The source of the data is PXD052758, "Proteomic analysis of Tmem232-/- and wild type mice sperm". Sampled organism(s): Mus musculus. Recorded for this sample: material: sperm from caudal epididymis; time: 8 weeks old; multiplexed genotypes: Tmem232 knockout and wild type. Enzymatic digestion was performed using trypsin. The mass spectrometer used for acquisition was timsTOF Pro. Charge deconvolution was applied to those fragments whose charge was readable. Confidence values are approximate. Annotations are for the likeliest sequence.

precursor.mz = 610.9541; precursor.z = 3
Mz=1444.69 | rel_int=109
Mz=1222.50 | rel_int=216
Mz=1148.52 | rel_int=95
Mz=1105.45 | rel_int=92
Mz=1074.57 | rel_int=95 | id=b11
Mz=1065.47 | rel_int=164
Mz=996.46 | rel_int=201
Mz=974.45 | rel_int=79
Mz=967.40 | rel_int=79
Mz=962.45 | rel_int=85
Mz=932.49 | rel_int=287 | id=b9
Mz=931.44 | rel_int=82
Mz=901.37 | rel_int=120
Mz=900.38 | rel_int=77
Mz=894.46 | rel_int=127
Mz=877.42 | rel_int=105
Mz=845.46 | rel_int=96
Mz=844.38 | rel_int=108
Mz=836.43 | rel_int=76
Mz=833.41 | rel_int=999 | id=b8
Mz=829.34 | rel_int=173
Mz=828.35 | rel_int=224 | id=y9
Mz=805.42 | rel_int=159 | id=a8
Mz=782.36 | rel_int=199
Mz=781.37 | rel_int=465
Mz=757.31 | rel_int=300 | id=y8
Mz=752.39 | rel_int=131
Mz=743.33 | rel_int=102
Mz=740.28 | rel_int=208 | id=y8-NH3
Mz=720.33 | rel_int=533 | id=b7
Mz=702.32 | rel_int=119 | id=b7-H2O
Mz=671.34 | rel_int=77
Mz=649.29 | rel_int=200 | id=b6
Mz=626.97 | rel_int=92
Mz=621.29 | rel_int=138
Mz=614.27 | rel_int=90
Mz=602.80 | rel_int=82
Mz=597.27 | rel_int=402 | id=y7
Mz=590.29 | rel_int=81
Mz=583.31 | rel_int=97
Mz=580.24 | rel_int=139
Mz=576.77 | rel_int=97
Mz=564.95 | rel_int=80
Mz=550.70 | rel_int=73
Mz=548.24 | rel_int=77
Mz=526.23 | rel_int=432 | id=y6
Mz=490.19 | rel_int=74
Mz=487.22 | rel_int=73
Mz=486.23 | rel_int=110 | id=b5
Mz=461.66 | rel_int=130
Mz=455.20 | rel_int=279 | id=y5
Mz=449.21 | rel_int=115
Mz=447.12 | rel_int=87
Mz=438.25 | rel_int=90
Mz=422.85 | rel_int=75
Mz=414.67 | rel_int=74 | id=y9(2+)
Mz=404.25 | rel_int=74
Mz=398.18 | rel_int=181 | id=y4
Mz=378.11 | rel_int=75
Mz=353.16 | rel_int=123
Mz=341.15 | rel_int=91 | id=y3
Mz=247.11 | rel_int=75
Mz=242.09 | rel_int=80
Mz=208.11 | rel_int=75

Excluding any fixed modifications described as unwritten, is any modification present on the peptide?
Yes (carbamidomethylation on C12).

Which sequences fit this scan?
KDGGQYALVAAC[Carbamidomethyl]AAGGQGH 99%

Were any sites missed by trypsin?
1 left uncut: after K1.